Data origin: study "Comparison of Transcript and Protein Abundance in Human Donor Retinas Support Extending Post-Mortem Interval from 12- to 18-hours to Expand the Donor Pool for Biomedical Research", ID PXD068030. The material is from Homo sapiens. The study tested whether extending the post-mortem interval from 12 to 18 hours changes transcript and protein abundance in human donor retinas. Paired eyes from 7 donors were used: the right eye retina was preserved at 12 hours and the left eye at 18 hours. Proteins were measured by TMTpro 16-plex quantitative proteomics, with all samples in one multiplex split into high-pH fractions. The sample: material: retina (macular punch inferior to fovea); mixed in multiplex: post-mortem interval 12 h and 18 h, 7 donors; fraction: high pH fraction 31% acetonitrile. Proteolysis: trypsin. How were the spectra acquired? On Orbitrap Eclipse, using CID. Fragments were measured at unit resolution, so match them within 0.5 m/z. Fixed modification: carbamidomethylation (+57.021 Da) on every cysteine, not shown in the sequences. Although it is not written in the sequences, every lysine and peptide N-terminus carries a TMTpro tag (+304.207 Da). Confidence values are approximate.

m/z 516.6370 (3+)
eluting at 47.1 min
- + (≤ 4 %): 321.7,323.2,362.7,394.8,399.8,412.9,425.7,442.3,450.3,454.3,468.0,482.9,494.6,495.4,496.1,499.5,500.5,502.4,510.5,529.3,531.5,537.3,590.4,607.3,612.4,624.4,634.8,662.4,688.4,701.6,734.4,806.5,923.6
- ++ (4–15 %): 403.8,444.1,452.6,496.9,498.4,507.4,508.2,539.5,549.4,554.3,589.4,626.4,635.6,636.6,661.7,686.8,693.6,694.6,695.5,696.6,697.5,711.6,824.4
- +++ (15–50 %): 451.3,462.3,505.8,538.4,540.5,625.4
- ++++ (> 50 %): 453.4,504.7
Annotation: [(451.3, "y1+ +K"), (538.4, "y2+ +S"), (625.4, "y3+ +S"), (500.5, "y7++"), (824.4, "b5+"), (462.3, "b6++ +V"), (607.3, "y3-H2O+"), (806.5, "b5-H2O+"), (403.8, "b5-H2O++"), (453.4, "b6-H2O++"), (496.9, "b7-H2O++"), (540.5, "b8-H2O++"), (539.5, "y2+ isotope"), (626.4, "y3+ isotope")]
Leading candidate: MLSSTVSSK
ID confidence: 99%
Other possibilities: none in contention
Elemental formula: C54[13C]14H120N12[15N]4O21S
Error: +0.4 ppm
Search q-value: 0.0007
Organism: Homo sapiens
Neutral mass: 1546.889 Da
Peptide ends: one end was not made by the enzyme
Stretches of unproven order: M1-L2, S3-T5